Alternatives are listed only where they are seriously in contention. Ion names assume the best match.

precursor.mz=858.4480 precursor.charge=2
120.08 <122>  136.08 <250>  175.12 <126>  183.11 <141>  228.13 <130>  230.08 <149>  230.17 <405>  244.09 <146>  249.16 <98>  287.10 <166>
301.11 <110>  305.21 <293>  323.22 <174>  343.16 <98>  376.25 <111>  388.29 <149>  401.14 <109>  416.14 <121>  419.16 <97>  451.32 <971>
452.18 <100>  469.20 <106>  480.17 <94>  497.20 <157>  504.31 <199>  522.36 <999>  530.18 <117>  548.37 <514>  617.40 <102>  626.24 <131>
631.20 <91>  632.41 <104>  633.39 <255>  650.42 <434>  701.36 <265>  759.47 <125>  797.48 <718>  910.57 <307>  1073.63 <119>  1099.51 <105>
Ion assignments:
y1 +K[TMTpro] 451.32
y2 +A 522.36
y3 +Q 650.42
y4 +F 797.48
y5 +L 910.57
y6 +Y 1073.63
b2 +LN 228.13
b3 +D 343.16
y3-H2O 632.41
y3-NH3 633.39
b5-NH3 497.20
b6-NH3 626.24
internal ND 230.08
internal NE 244.09
internal NDG 287.10
internal GNE 301.11
internal NDGN 401.14
internal DGNE 416.14
Imm-F 120.08
Imm-Y 136.08
cleaved tag 305.21
Rank 1: LNDGNEYLFQAK[TMTpro]
Match probability: 99%
Calculated monoisotopic mass: 1714.8851 Da | Explained intensity: 65% | Bonds covered: 8 of 11 | Source protein: Spectrin beta chain, non-erythrocytic 1 (SPTBN1, Q01082) | Taxon: Homo sapiens

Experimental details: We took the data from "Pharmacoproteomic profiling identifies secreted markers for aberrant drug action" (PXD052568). The sample is from Homo sapiens. Experimental condition: strain: HepaRG. Proteolytic enzyme: trypsin.